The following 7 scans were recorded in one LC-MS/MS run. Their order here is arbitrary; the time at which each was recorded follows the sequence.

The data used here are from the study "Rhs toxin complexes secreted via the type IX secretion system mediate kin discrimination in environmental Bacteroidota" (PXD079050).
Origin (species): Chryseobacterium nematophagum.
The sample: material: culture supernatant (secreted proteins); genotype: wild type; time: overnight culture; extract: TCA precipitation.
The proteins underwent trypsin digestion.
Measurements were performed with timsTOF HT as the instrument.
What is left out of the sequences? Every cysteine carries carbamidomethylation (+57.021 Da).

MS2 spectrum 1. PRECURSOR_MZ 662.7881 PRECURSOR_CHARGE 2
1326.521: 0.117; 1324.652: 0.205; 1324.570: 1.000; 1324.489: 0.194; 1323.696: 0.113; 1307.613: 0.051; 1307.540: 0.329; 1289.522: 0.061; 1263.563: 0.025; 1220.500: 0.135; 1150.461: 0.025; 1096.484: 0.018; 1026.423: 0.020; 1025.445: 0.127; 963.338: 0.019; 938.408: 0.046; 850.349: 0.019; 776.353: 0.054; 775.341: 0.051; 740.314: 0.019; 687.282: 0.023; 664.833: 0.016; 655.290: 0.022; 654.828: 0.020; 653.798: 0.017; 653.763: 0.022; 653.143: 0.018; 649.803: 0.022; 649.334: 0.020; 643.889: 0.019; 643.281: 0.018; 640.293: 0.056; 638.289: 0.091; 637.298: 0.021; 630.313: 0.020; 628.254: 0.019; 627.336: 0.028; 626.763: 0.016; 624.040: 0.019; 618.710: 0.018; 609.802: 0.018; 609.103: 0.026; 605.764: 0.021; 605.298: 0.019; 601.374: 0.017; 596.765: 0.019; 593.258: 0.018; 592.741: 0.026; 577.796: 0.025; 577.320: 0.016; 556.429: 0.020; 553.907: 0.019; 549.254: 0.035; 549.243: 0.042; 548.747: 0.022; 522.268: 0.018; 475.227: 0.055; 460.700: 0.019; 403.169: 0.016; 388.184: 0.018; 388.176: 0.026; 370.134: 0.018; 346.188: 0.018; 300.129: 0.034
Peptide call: NNASYHYQ(deam)GNR (confidence 85%); or NNASYHYQGN(deam)R (confidence 10%)
Same sequence; the site is what is uncertain.
Interpreted peaks (top candidate): b3 (300.129), y3 (346.188), b4-NH3 (370.134), y6 2+ (388.176), y4 (475.227), y9 2+ (548.747), y10-H2O 2+ (596.765), y10 2+ (605.764), y5 (638.289), b6 (687.282), y6 (775.341), b7 (850.349), y7 (938.408), y8 (1025.445), y9 (1096.484), b10 (1150.461), parent (1324.570)
tR = 17.5 min

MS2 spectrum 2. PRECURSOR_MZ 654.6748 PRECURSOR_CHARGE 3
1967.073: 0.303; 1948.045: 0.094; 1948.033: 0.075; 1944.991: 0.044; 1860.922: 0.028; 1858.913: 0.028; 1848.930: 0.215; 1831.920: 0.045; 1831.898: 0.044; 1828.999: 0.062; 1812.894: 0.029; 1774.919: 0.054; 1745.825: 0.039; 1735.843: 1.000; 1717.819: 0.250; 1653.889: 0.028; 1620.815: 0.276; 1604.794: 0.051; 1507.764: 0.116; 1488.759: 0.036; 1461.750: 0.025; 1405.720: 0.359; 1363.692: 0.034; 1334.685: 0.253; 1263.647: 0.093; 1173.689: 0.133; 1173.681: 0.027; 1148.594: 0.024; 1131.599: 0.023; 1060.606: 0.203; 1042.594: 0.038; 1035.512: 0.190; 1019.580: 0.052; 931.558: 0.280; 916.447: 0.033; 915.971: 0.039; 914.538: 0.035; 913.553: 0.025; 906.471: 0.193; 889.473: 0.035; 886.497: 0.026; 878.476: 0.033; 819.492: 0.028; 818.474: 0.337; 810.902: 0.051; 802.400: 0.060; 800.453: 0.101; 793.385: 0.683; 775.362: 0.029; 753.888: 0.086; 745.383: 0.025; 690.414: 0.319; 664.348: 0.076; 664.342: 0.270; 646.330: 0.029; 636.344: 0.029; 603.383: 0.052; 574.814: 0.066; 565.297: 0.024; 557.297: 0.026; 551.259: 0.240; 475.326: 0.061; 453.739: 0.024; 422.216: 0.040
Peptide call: LLDNTAADQ(deam)LNFSNLRR (confidence 95%)
Interpreted peaks: b5 (557.297), y9 2+ (574.814), y13-NH3 2+ (745.383), y13 2+ (753.888), y14-NH3 2+ (802.400), y14 2+ (810.902), y7-NH3 (889.473), y16-H2O 2+ (915.971), y16-NH3 2+ (916.447), y8 (1019.580), y9-NH3 (1131.599), y10 (1263.647), y11 (1334.685), y12 (1405.720), y13-H2O (1488.759), y14 (1620.815), y15-H2O (1717.819), y15 (1735.843), y16-NH3 (1831.898), y16 (1848.930)
tR = 42.2 min

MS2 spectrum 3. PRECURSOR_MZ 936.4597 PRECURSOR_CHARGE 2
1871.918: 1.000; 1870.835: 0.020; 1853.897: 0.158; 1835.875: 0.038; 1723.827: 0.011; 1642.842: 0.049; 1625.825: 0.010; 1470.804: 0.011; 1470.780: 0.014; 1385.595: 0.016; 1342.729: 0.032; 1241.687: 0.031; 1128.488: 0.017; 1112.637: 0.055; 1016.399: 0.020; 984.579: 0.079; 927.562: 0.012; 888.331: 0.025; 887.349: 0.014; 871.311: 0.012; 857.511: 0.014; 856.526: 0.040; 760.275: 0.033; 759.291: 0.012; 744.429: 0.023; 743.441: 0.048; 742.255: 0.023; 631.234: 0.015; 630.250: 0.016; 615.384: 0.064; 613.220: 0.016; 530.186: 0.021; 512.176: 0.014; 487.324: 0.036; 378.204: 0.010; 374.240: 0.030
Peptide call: NDN(deam)GQTEQGALQQLNIK (confidence 85%); or NDNGQ(deam)TEQGALQQLNIK (confidence 5%)
Same sequence; the site is what is uncertain.
Interpreted peaks (top candidate): y3 (374.240), y4 (487.324), b5-H2O (512.176), b5 (530.186), b6-H2O (613.220), y5 (615.384), b6 (631.234), y6 (743.441), b7 (760.275), y7 (856.526), b8-NH3 (871.311), b8 (888.331), y8 (927.562), y9 (984.579), b10 (1016.399), y10 (1112.637), y11 (1241.687), y12 (1342.729), b13 (1385.595), y13 (1470.780), y15-NH3 (1625.825), y15 (1642.842), parent (1871.918)
tR = 36.9 min

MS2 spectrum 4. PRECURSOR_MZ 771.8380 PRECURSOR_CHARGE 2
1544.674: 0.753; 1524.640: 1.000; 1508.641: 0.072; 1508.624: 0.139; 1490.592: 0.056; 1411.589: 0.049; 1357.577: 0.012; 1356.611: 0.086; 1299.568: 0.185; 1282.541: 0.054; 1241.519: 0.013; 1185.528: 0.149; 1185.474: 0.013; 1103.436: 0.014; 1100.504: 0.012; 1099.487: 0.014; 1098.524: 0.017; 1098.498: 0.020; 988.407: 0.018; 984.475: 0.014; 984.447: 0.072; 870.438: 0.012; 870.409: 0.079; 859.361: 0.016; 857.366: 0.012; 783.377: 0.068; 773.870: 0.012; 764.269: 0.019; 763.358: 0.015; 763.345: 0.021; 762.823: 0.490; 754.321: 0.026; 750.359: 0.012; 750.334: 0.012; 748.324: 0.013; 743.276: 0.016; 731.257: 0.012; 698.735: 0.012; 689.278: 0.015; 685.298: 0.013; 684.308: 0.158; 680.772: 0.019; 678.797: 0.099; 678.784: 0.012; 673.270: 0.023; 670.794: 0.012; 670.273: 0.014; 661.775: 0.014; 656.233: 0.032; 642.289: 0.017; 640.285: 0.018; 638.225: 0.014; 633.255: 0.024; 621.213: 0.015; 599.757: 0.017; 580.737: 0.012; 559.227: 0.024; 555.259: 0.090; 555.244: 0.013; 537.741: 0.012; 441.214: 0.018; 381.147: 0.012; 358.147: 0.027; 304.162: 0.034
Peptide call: WGNSNNSVENHQ(deam)R (confidence 95%)
Interpreted peaks: y2 (304.162), b3 (358.147), y3 (441.214), y4 (555.259), b5 (559.227), b6-NH3 (656.233), b6 (673.270), y12 2+ (678.797), y5 (684.308), b7-NH3 (743.276), parent-H2O 2+ (762.823), y6 (783.377), b8 (859.361), y7 (870.409), y8 (984.447), b9 (988.407), y9 (1098.498), y10 (1185.528), y11-NH3 (1282.541), y11 (1299.568), y12 (1356.611)
tR = 18.3 min

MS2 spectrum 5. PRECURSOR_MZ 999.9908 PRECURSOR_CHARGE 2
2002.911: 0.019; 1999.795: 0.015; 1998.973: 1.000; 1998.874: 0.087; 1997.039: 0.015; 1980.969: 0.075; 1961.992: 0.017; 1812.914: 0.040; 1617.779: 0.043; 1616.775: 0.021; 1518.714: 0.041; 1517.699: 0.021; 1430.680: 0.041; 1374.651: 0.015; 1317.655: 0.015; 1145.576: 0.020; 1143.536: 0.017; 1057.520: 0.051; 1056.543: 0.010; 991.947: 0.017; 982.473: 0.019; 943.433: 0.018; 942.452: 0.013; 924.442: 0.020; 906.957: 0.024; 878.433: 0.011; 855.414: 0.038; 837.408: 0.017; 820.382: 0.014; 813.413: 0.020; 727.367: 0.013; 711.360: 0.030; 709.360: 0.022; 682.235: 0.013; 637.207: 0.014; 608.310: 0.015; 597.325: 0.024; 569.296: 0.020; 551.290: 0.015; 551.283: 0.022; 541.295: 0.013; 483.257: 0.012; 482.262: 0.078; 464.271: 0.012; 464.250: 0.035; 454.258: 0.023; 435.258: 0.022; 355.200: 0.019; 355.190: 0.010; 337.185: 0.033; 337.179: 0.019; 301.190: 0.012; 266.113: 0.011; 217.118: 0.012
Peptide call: EGPVVSGTQSPFTN(deam)YSVTK (confidence 85%); or another sequence or form (confidence 15%)
Interpreted peaks: b3-H2O (266.113), b5-H2O (464.250), b5 (482.262), a6 (541.295), b6-H2O (551.283), b6 (569.296), y5 (597.325), b7-H2O (608.310), b8-H2O (709.360), b8 (727.367), y7 (813.413), b9-H2O (837.408), b9 (855.414), y17 2+ (906.957), b10-H2O (924.442), b10 (942.452), y8-NH3 (943.433), y9 (1057.520), y13 (1430.680), y14 (1517.699), y15 (1616.775), y17 (1812.914), parent (1998.973)
tR = 40.1 min

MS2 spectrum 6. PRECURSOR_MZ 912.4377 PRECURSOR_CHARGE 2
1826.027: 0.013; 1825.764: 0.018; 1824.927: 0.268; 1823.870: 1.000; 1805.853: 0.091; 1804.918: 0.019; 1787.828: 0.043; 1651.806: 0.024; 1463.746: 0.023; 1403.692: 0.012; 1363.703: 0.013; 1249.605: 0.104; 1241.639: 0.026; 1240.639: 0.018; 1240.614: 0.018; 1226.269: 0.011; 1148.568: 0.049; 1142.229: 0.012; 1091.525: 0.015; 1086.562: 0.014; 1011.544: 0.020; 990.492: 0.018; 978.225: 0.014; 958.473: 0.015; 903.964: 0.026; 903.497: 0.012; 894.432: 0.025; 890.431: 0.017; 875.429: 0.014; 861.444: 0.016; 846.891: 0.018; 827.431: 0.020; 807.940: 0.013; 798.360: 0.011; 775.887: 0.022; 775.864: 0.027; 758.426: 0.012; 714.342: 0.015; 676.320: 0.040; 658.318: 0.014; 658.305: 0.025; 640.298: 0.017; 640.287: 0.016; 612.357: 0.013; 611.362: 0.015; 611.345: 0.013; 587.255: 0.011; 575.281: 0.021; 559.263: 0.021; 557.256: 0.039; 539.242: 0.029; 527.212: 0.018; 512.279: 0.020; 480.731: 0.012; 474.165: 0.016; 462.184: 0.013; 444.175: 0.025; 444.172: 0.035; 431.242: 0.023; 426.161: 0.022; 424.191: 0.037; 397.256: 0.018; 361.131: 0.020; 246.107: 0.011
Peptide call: N(deam)GTSTITGTYTDVN(deam)HKL (confidence 98%)
Interpreted peaks: a3 (246.107), b4 (361.131), y3 (397.256), b5-H2O (444.172), b5 (462.184), y4 (512.279), b6-H2O (557.256), y5 (611.345), b7-H2O (658.305), b7 (676.320), y14 2+ (775.887), y7 (827.431), b16 2+ (846.891), y8 (990.492), y9 (1091.525), y10 (1148.568), y11 (1249.605), y13 (1463.746), y15 (1651.806), parent (1823.870)
tR = 36.7 min

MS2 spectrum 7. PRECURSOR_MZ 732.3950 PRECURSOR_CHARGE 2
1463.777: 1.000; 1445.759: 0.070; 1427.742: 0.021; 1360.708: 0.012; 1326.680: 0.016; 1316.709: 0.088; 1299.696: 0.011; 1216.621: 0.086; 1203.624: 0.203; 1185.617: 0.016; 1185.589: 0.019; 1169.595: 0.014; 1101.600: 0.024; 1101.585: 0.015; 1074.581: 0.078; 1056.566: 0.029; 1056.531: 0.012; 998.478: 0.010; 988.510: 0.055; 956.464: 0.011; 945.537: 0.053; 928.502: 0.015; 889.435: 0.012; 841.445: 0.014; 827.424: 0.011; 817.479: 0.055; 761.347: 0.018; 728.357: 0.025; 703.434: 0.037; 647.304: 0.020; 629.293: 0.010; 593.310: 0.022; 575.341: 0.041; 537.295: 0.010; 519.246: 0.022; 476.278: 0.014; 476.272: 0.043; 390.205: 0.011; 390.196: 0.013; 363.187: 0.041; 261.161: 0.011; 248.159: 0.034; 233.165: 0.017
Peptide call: FLEQ(deam)QNKVLDTK (confidence 99%)
Interpreted peaks: a2 (233.165), y2 (248.159), b2 (261.161), y3 (363.187), b3 (390.205), y4 (476.272), b4 (519.246), y5 (575.341), y10-H2O 2+ (593.310), b5-H2O (629.293), b5 (647.304), y6 (703.434), b6 (761.347), y7 (817.479), b7 (889.435), y8-NH3 (928.502), y8 (945.537), b8 (988.510), y9-H2O (1056.566), y9 (1074.581), b9 (1101.600), y10-H2O (1185.617), y10 (1203.624), b10 (1216.621), y11 (1316.709), parent (1463.777)
tR = 29.2 min